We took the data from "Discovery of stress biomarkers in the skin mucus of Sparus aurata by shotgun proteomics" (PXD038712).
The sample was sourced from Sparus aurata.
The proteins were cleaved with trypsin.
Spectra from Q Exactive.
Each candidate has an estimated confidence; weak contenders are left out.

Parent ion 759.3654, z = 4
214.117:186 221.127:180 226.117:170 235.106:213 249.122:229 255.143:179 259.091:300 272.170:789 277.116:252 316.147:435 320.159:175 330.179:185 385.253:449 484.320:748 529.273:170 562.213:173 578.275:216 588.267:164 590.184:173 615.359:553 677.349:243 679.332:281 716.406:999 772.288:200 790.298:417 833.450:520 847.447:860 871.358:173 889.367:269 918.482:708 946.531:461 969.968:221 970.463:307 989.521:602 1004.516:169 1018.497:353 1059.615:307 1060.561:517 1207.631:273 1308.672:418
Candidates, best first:
- SLDMDGNGVVSFEEFVTFAAAMTMVLPR | 99%
Modifications: none
Molecular formula: C134H208N32O42S3
Theoretical neutral mass: 3033.4286 Da
Explained intensity: 72%
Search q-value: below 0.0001
Source protein: EF-hand domain-containing protein (A0A671W847)
Protein positions: 56-83
Measured neutral mass: 3033.432 Da
Annotation: 272.170 (y2), 385.253 (y3), 484.320 (y4), 615.359 (y5), 716.406 (y6), 847.447 (y7), 918.482 (y8), 989.521 (y9), 1060.561 (y10), 1207.631 (y11), 1308.672 (y12), 316.147 (b3), 562.213 (b5), 790.298 (b8), 889.367 (b9), 255.143 (y2-17), 772.288 (b8-18), 871.358 (b9-18), 214.117 (internal-AAA), 221.127 (internal-TF-28), 235.106 (internal-SF), 249.122 (internal-TF), 259.091 (internal-EE), 277.116 (internal-FE), 320.159 (internal-TFA)